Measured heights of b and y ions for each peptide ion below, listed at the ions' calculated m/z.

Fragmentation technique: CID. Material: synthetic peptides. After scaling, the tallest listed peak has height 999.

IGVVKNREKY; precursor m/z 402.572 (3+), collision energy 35
171.11 40 <b2+>;
182.08 20 <y1+>;
270.18 20 <b3+>;
306.20 60 <b6++>;
310.18 10 <y2+>;
355.19 30 <y5++>;
369.25 170 <b4+>;
384.25 90 <b7++>;
419.23 50 <y6++>;
439.22 50 <y3+>;
448.77 20 <b8++>;
468.77 250 <y7++>;
512.82 80 <b9++>;
518.30 240 <y8++>;
546.81 999 <y9++>;
709.36 20 <y5+>

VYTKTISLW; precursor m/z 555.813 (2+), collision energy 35
205.10 379 <y1+>;
263.14 276 <b2+>;
318.18 172 <y2+>;
364.19 69 <b3+>;
405.21 138 <y3+>;
453.77 69 <b8++>;
506.28 34 <y8++>;
518.30 34 <y4+>;
593.33 34 <b5+>;
706.41 276 <b6+>;
747.44 103 <y6+>;
793.45 172 <b7+>;
848.49 999 <y7+>;
906.53 620 <b8+>;
1011.55 34 <y8+>

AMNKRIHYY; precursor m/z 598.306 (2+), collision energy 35
182.08 20 <y1+>;
203.08 10 <b2+>;
301.17 20 <b5++>;
345.14 130 <y2+>;
426.24 270 <b7++>;
445.22 10 <b4+>;
482.20 60 <y3+>;
497.27 80 <y7++>;
507.77 999 <b8++>;
562.79 60 <y8++>;
714.41 60 <b6+>;
751.39 60 <y5+>;
851.47 240 <b7+>;
879.48 20 <y6+>;
993.53 30 <y7+>

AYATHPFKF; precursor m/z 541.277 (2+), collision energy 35
166.09 210 <y1+>;
235.11 300 <b2+>;
269.65 20 <y4++>;
272.63 10 <b5++>;
294.18 210 <y2+>;
306.14 90 <b3+>;
321.16 10 <b6++>;
338.18 70 <y5++>;
388.71 90 <y6++>;
394.69 150 <b7++>;
407.19 80 <b4+>;
424.23 999 <y7++>;
441.25 180 <y3+>;
458.74 559 <b8++>;
505.76 340 <y8++>;
544.25 30 <b5+>;
641.30 20 <b6+>;
675.36 180 <y5+>;
776.41 230 <y6+>;
788.37 270 <b7+>;
847.45 509 <y7+>;
916.47 310 <b8+>

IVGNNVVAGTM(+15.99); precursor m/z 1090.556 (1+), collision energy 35
324.12 32 <y3+>;
384.22 43 <b4+>;
395.16 107 <y4+>;
494.23 204 <y5+>;
498.27 32 <b5+>;
593.30 118 <y6+>;
597.34 311 <b6+>;
696.40 999 <b7+>;
707.34 97 <y7+>;
767.44 881 <b8+>;
821.38 32 <y8+>;
824.46 172 <b9+>;
878.40 677 <y9+>;
925.51 591 <b10+>;
977.47 32 <y10+>

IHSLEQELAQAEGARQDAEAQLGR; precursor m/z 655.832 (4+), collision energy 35
232.14 110 <y2+>;
237.15 10 <y4++>;
251.15 10 <b2+>;
272.66 20 <y5++>;
337.19 20 <y6++>;
345.22 210 <y3+>;
354.69 20 <b6++>;
372.70 10 <y7++>;
419.21 40 <b7++>;
473.28 300 <y4+>;
475.75 210 <b8++>;
491.25 50 <y14+++>;
494.25 20 <y9++>;
511.27 430 <b9++>;
533.93 180 <y15+++>;
544.32 280 <y5+>;
545.28 150 <b15+++>;
557.61 70 <y16+++>;
572.30 100 <y10++>;
575.30 410 <b10++>;
580.31 50 <b5+>;
587.97 50 <b16+++>;
595.31 60 <y17+++>;
607.82 130 <y11++>;
610.82 739 <b11++>;
626.31 390 <b17+++>;
636.33 729 <y12++>;
638.32 50 <y18+++>;
673.36 260 <y6+>;
675.34 430 <b12++>;
681.01 30 <y19+++>;
693.00 729 <b19+++>;
700.85 999 <y13++>;
703.85 130 <b13++>;
708.37 30 <b6+>;
716.68 270 <b20+++>;
736.37 480 <y14++>;
739.37 150 <b14++>;
744.40 60 <y7+>;
759.37 290 <b21+++>;
790.73 80 <y22+++>;
797.06 539 <b22+++>;
800.40 769 <y15++>;
816.07 100 <b23+++>;
817.42 200 <b15++>;
835.91 400 <y16++>;
837.41 220 <b7+>;
859.43 30 <y8+>;
881.45 100 <b16++>;
892.46 70 <y17++>;
938.96 270 <b17++>;
950.49 90 <b8+>;
956.98 40 <y18++>;
974.48 260 <b18++>;
987.49 30 <y9+>;
1021.53 120 <b9+>;
1039.00 260 <b19++>;
1074.52 70 <b20++>;
1138.55 30 <b21++>;
1149.59 40 <b10+>

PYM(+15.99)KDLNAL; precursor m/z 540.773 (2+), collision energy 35
203.14 127 <y2+>;
261.12 281 <b2+>;
317.18 70 <y3+>;
382.69 28 <b6++>;
408.16 408 <b3+>;
410.72 14 <y7++>;
430.27 84 <y4+>;
439.71 211 <b7++>;
475.23 999 <b8++>;
492.25 169 <y8++>;
651.28 141 <b5+>;
673.39 239 <y6+>;
764.36 239 <b6+>;
820.42 859 <y7+>;
878.41 211 <b7+>;
949.44 70 <b8+>;
983.49 225 <y8+>

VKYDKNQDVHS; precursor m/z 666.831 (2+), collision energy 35
228.17 50 <b2+>;
243.11 100 <y2+>;
342.18 140 <y3+>;
391.23 40 <b3+>;
457.20 40 <y4+>;
471.72 20 <y8++>;
506.26 210 <b4+>;
545.78 30 <b9++>;
553.25 170 <y9++>;
585.26 40 <y5+>;
614.31 999 <b10++>;
617.30 220 <y10++>;
634.36 180 <b5+>;
699.31 50 <y6+>;
748.40 10 <b6+>;
827.40 120 <y7+>;
876.46 30 <b7+>;
942.43 70 <y8+>;
991.48 490 <b8+>;
1090.55 250 <b9+>;
1105.49 240 <y9+>

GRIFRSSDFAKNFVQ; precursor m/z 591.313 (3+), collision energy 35
246.14 30 <y2+>;
315.70 30 <b5++>;
427.23 10 <y7++>;
460.24 330 <b8++>;
528.26 130 <y9++>;
533.78 999 <b9++>;
569.29 150 <b10++>;
571.78 40 <y10++>;
633.34 290 <b11++>;
635.35 10 <y5+>;
690.36 120 <b12++>;
706.39 20 <y6+>;
763.90 230 <b13++>;
779.90 40 <y13++>;
804.45 10 <b7+>;
813.43 979 <b14++>;
853.46 90 <y7+>;
919.47 20 <b8+>